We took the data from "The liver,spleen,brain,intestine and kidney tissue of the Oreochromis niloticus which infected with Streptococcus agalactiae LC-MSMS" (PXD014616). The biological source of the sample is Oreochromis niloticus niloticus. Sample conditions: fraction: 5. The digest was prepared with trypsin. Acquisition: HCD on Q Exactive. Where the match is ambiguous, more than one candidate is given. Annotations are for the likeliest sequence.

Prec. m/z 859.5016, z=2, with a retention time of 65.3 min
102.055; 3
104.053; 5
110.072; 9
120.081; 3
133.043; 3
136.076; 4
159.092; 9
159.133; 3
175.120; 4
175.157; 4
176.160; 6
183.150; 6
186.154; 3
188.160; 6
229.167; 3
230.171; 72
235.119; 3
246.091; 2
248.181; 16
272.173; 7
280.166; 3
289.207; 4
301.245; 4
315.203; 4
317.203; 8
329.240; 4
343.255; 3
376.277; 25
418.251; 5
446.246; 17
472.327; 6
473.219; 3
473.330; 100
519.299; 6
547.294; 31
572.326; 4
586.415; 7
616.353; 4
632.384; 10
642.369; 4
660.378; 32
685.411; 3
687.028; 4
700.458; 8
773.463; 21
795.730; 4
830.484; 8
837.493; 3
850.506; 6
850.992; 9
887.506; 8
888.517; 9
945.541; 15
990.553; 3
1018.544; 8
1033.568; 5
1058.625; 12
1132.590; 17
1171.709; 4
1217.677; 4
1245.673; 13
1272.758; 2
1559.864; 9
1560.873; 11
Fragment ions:
imm E 102.055
imm M 104.053
whole tag 230.171
int. MN 246.091
a1 289.207
b1 317.203
y1 376.277
a2 418.251
b2 446.246
y2 473.330
a3 519.299
b3 547.294
y3 586.415
a4 632.384
b4-18 642.369
b4 660.378
y4 700.458
b5 773.463
b6 830.484
p-17^2 850.992
b7 887.506
y6 888.517
y7 945.541
a8 990.553
b8 1018.544
y8 1058.625
b9 1132.590
y9 1171.709
a10 1217.677
b10 1245.673
y10 1272.758
Suggested sequence: [TMT6plex]-SETIIGGMNLPK[TMT6plex] 0.99
Molecular formula: C70[13C]8H134N16[15N]2O22S
Bond coverage: 11 of 11
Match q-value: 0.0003
Protein's organism: Oreochromis niloticus
Neutral mass: 1716.989 Da
Order not fixed by the main ion series: none